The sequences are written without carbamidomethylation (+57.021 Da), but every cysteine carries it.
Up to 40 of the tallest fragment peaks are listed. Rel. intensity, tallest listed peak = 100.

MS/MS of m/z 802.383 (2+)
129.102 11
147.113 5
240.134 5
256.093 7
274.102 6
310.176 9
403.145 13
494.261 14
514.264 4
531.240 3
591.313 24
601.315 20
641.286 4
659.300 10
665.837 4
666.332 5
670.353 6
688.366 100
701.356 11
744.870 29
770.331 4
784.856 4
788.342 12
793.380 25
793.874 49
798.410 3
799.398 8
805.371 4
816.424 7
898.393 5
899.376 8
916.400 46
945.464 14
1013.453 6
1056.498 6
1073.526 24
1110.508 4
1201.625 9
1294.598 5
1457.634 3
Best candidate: DSAEKQEQPPPSYK 0.99
Modified residues: none
Calculated mass: 1602.7526 Da
Cleavages seen: 12 of 13
Measured neutral mass: 1602.751 Da
Residues whose order the peaks leave open: P11-S12
Peaks accounted for: 147.113 [y1+], 310.176 [y2+], 494.261 [y4+], 591.313 [y5+], 688.366 [y6+], 816.424 [y7+], 945.464 [y8+], 1073.526 [y9+], 1201.625 [y10+], 601.315 [y10++], 665.837 [y11++], 701.356 [y12++], 744.870 [y13++], 274.102 [b3+], 403.145 [b4+], 531.240 [b5+], 659.300 [b6+], 788.342 [b7+], 916.400 [b8+], 1013.453 [b9+], 1110.508 [b10+], 1294.598 [b12+], 129.102 [y1-H2O+], 670.353 [y6-H2O+], 798.410 [y7-H2O+], 799.398 [y7-NH3+], 1056.498 [y9-NH3+], 256.093 [b3-H2O+], 641.286 [b6-H2O+], 770.331 [b7-H2O+], 898.393 [b8-H2O+], 899.376 [b8-NH3+], 793.380 [precursor-H2O++], 793.874 [precursor-NH3++], 514.264 [internal KQEQ], 666.332 [y11++ iso1]

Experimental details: Fragmentation was carried out by HCD. Material: synthetic peptides.